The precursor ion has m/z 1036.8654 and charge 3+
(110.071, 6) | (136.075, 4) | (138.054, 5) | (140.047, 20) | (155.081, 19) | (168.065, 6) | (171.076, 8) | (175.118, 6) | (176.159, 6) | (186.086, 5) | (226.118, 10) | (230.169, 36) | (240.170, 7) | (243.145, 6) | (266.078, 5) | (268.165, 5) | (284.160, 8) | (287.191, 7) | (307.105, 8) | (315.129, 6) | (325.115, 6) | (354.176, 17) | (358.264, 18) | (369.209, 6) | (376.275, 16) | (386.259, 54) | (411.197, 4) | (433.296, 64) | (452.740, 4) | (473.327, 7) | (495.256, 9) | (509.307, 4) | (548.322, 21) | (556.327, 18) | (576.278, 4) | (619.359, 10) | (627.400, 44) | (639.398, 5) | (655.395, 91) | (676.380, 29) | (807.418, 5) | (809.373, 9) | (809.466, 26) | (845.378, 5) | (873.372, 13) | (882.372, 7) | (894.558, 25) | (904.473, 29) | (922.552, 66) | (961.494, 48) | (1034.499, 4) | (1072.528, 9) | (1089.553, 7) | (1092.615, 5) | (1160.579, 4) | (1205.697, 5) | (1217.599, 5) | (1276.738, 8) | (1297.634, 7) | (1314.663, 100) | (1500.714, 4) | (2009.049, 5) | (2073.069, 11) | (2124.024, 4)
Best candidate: [TMT6plex]-GVP[Oxidation]GVPGIP[Oxidation]GLAGM[Oxidation]QGEPGAQGPMGADGK[TMT6plex]
P(correct): 70%
Fragment annotation:
(110.071, 6) <unassigned> | (136.075, 4) <unassigned> | (138.054, 5) <unassigned> | (140.047, 20) <unassigned> | (155.081, 19) <internal PG> | (168.065, 6) <unassigned> | (171.076, 8) <internal P[Oxidation]G> | (175.118, 6) <unassigned> | (176.159, 6) <unassigned> | (186.086, 5) <internal QG> | (226.118, 10) <internal PGA> | (230.169, 36) <whole tag> | (240.170, 7) <unassigned> | (243.145, 6) <unassigned> | (266.078, 5) <unassigned> | (268.165, 5) <internal PGI> | (284.160, 8) <internal GIP[Oxidation]> | (287.191, 7) <b1> | (307.105, 8) <unassigned> | (315.129, 6) <internal QGE> | (325.115, 6) <unassigned> | (354.176, 17) <internal PGAQ> | (358.264, 18) <a2> | (369.209, 6) <internal VP[Oxidation]GV> | (376.275, 16) <y1> | (386.259, 54) <b2> | (411.197, 4) <internal PGAQG> | (433.296, 64) <y2> | (452.740, 4) <y7²⁺> | (473.327, 7) <unassigned> | (495.256, 9) <unassigned> | (509.307, 4) <unassigned> | (548.322, 21) <y3> | (556.327, 18) <b4> | (576.278, 4) <unassigned> | (619.359, 10) <y4> | (627.400, 44) <a5> | (639.398, 5) <unassigned> | (655.395, 91) <b5> | (676.380, 29) <y5> | (807.418, 5) <y6> | (809.373, 9) <unassigned> | (809.466, 26) <b7> | (845.378, 5) <unassigned> | (873.372, 13) <unassigned> | (882.372, 7) <unassigned> | (894.558, 25) <a8> | (904.473, 29) <y7> | (922.552, 66) <b8> | (961.494, 48) <y8> | (1034.499, 4) <unassigned> | (1072.528, 9) <y9-NH3> | (1089.553, 7) <y9> | (1092.615, 5) <b10> | (1160.579, 4) <y10> | (1205.697, 5) <b11> | (1217.599, 5) <unassigned> | (1276.738, 8) <b12> | (1297.634, 7) <y12-NH3> | (1314.663, 100) <y12> | (1500.714, 4) <y14> | (2009.049, 5) <unassigned> | (2073.069, 11) <unassigned> | (2124.024, 4) <unassigned>

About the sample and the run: The biological source of the sample is Nematostella vectensis. Protease for the digest: trypsin. Spectra from Q Exactive.